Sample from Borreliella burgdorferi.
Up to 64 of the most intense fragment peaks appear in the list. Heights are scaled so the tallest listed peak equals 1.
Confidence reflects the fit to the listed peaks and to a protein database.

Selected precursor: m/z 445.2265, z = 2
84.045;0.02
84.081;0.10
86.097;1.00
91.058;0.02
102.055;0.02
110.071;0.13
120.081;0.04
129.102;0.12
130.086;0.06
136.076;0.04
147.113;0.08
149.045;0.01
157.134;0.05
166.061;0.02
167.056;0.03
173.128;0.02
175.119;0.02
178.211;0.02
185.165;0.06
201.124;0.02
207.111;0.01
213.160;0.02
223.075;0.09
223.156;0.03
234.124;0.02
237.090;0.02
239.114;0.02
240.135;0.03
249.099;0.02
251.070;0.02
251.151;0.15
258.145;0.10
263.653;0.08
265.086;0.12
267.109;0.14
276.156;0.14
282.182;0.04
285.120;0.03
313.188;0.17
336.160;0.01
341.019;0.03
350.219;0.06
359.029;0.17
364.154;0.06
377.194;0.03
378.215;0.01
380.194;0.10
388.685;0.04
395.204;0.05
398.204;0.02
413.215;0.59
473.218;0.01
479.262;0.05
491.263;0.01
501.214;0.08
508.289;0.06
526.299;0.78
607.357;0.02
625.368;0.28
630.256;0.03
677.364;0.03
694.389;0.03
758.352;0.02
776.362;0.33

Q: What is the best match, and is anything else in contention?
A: [+42.0106]-SYAHIEK (prob. 98%)

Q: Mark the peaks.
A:
m/z 86.097: imm(L/I)
m/z 526.299: y4
m/z 251.151: internal-HI
m/z 276.156: y2
m/z 110.071: imm(H)
m/z 129.102: y1-H2O
m/z 258.145: y2-H2O
m/z 84.081: imm(K-NH3)
m/z 380.194: internal-HIE
m/z 501.214: b4
m/z 263.653: y4(2+)
m/z 147.113: y1
m/z 130.086: y1-NH3
m/z 364.154: b3
m/z 508.289: y4-H2O
m/z 136.076: imm(Y)
m/z 223.156: internal-HI-CO
m/z 84.045: imm(E-H2O)
m/z 102.055: a1
m/z 473.218: a4
m/z 336.160: a3

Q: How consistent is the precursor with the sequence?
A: The computed m/z is 445.2243; the error is therefore +4.8 ppm.

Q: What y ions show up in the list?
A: y1, y2 and y4.

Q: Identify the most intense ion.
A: m/z 86.097, ion imm(L/I), the immonium ion of leucine or isoleucine.